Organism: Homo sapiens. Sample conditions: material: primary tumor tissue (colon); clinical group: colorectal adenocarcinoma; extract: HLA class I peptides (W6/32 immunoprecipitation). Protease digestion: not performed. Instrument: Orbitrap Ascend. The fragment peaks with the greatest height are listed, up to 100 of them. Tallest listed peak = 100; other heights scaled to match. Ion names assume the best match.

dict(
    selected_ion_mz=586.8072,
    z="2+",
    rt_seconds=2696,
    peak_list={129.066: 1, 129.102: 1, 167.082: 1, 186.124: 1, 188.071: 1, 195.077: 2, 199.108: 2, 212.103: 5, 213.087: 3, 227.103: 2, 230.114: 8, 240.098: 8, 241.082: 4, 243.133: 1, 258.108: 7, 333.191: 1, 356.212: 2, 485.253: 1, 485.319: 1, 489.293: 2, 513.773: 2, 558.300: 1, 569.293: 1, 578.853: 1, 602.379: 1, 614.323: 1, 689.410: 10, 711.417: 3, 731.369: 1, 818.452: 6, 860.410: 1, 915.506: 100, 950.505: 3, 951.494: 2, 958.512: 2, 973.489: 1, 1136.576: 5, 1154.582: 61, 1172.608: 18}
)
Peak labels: y2 at 333.19; y3 at 489.29; y4 at 602.38; y5 at 689.41; y6 at 818.45; y7 at 915.51; b2 at 258.11; y8-H2O^2+ at 513.77; b2-H2O at 240.10; b2-NH3 at 241.08; b8-H2O at 950.51; b8-NH3 at 951.49; a2 at 230.11; p at 1172.61; EP-CO internal at 199.11; EP internal at 227.10; SIRK internal at 485.32; PESIRK internal at 711.42
First choice: QEPESIRKW (prob. 99%)
Mods: none | Formula: C52H81N15O16 | Theoretical neutral mass: 1171.5986 Da | Intensity explained: 65% | Cleavages seen: 6 of 8 | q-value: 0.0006 | From protein: Clathrin light chain B (CLTB, P09497) | Location: 98-106 | Taxon: Homo sapiens | Observed mass: 1171.600 Da | Residues the ladder does not order: Q1-E2, K8-W9